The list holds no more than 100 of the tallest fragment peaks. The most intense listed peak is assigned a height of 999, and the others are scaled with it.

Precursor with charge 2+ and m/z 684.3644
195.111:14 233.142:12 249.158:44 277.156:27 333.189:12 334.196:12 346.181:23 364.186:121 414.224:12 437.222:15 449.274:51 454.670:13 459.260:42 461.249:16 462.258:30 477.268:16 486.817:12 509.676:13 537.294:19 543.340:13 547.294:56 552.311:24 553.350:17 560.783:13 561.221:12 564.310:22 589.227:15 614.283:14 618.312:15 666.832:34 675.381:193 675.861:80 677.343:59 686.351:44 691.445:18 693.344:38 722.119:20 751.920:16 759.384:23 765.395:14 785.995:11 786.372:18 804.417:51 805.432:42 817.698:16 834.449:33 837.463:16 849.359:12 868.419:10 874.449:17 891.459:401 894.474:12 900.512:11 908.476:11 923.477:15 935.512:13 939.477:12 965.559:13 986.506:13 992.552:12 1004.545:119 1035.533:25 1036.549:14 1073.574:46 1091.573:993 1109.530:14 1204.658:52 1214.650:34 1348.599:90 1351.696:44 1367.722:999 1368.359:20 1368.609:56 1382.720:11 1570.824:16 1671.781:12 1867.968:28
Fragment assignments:
| m/z | ion |
|---|---|
| 333.189 | y2+ +WK |
| 461.249 | y3+ +Q |
| 675.381 | y4+ +K[hydroxyisobutyryl] |
| 804.417 | y5+ +E |
| 891.459 | y6+ +S |
| 1004.545 | y7+ +L |
| 1091.573 | y8+ +S |
| 1204.658 | y9+ +I |
| 277.156 | b2+ +YI |
| 364.186 | b3+ +S |
| 477.268 | b4+ +L |
| 564.310 | b5+ +S |
| 693.344 | b6+ +E |
| 1035.533 | b8+ +K[hydroxyisobutyryl]Q |
| 437.222 | y6-H2O++ |
| 1073.574 | y8-H2O+ |
| 537.294 | y8-H2O++ |
| 346.181 | b3-H2O+ |
| 459.260 | b4-H2O+ |
| 249.158 | a2+ |
| 449.274 | a4+ |
| 675.861 | parent-NH3++ |
| 1367.722 | parent+ |
Putative peptide: YISLSEK[hydroxyisobutyryl]QWK
ID confidence: good
Alternative assignments: none
Elemental formula: C64H98N14O19
Theoretical neutral mass: 1366.7133 Da
Precursor error: +0.7 ppm
Intensity explained: 75%
Backbone bonds with an ion: 8 of 9
Protein: Phosphatidylinositol 4-kinase alpha (Pi4ka, E9Q3L2)
Protein positions: 1535-1544
Precursor neutral mass: 1366.714 Da

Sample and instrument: Sample species: Mus musculus. Conditions of this sample: material: kidney. Protease used: trypsin. The instrument used was timsTOF Pro. These are deconvoluted peaks, so an ion of higher charge, the precursor included, can appear at its 1+ m/z.